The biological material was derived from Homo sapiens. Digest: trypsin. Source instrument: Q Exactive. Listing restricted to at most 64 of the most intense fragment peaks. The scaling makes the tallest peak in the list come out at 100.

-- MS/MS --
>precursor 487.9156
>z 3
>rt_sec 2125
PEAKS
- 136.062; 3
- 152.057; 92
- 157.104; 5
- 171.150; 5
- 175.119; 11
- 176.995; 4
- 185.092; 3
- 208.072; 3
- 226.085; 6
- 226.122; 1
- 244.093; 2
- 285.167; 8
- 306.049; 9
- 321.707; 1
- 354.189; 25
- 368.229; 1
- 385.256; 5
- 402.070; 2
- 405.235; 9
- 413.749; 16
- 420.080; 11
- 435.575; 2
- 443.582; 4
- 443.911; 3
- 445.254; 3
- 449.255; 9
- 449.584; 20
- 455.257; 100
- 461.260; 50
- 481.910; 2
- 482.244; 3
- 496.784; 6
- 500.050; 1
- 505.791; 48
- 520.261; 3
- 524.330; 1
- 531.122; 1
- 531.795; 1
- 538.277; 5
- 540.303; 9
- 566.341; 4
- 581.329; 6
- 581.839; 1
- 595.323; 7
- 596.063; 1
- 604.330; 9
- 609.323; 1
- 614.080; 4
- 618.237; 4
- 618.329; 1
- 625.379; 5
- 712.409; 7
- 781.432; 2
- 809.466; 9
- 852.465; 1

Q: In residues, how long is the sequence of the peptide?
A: 12 residues long.

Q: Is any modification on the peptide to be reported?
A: Yes. What should be reported: phosphorylation on S3.

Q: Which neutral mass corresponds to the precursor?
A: From (m/z − 1.00728) × 3 we get 1460.725 Da.

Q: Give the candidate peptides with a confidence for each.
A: RQS(+79.97)PSPSTRPIR, 0.98

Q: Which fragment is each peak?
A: 455.257 (p-H3PO4+++), 505.791 (y9++), 354.189 (b3-H3PO4), 413.749 (y7++), 175.119 (y1), 604.330 (y11-H3PO4++), 809.466 (y7-NH3), 405.235 (y7-NH3++), 540.303 (y10-H3PO4++), 285.167 (b2), 712.409 (y6-NH3), 595.323 (b11-H3PO4++), 496.784 (y9-H2O++), 385.256 (y3), 538.277 (b5-H3PO4), 625.379 (y5-NH3), 618.237 (b5-H2O), 482.244 (p-NH3+++), 185.092 (int. PS), 481.910 (p-H2O+++), 226.122 (b4-H3PO4++), 368.229 (y3-NH3), 321.707 (y5++), 524.330 (y4-NH3)

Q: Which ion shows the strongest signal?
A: The annotation at m/z 455.257 is p-H3PO4+++, which stands for the whole peptide after loss of phosphoric acid.

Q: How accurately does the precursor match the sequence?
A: The error is 0.0 ppm, given a calculated m/z of 487.9156.